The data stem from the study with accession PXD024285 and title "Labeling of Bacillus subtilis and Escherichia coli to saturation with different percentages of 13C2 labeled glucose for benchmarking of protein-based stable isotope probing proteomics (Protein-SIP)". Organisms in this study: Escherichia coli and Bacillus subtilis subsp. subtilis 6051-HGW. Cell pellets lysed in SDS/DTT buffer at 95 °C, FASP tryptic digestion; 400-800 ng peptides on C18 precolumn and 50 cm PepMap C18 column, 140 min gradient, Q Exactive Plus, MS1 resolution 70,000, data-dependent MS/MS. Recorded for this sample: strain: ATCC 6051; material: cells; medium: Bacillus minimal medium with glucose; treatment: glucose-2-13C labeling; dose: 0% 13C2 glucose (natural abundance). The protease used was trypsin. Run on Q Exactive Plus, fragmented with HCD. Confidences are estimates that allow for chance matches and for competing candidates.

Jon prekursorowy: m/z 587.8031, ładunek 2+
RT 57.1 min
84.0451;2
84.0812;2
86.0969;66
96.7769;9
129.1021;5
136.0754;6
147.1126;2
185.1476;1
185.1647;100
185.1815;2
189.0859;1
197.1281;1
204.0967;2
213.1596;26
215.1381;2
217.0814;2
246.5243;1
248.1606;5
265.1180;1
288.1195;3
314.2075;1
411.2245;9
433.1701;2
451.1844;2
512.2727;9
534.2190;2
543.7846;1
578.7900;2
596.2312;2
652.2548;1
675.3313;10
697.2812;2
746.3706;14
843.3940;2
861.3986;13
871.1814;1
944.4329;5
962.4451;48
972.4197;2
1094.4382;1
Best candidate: VITDAYTYTK
Assignment confidence: confident, 99%
Mods: none
Calculated mass: 1173.5918 Da
Error: -0.1 ppm
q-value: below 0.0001
Ions assigned: 147.1126: y1 | 248.1606: y2 | 411.2245: y3 | 512.2727: y4 | 675.3313: y5 | 746.3706: y6 | 861.3986: y7 | 962.4451: y8 | 213.1596: b2 | 314.2075: b3 | 129.1021: y1-H2O | 843.3940: y7-H2O | 944.4329: y8-H2O | 185.1647: a2 | 189.0859: internal TD-CO | 197.1281: internal IT-H2O | 215.1381: internal IT | 217.0814: internal TD | 265.1180: internal YT | 288.1195: internal TDA | 451.1844: internal TDAY | 84.0812: immonium K-NH3 | 86.0969: immonium L/I | 136.0754: immonium Y